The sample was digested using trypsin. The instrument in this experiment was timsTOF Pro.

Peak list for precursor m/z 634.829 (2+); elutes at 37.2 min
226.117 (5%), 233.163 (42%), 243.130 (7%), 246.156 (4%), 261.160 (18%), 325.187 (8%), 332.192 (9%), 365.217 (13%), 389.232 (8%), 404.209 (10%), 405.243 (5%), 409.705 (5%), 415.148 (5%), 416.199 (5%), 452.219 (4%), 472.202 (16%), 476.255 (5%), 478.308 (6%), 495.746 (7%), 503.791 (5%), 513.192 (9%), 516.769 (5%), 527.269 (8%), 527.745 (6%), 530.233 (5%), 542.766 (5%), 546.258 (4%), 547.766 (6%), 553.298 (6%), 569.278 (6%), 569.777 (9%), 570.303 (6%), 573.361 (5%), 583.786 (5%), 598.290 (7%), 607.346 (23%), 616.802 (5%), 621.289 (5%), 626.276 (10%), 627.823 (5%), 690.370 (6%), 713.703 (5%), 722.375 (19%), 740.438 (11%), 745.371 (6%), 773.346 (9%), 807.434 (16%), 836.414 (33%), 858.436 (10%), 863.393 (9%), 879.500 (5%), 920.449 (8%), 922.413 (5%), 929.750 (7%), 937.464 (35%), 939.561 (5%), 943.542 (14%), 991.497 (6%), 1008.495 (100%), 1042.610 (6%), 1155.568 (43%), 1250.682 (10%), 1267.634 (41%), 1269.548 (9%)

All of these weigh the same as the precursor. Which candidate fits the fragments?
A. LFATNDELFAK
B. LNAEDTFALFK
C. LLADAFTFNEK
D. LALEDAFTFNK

A. Matched ions (b and y): 10 for A, 2 for B, 1 for C and 4 for D.

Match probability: 99%
Fragment matches: a2 (233.163); b2 (261.160); b3 (332.192); y3 (365.217); y7-H2O^2+ (409.705); int(NDEL) (472.202); y4 (478.308); y9-H2O^2+ (495.746); y10-H2O^2+ (569.278); y10-NH3^2+ (569.777); y5 (607.346); y6 (722.375); b7-H2O (773.346); y7 (836.414); y8-NH3 (920.449); y8 (937.464); y9 (1008.495); y10 (1155.568)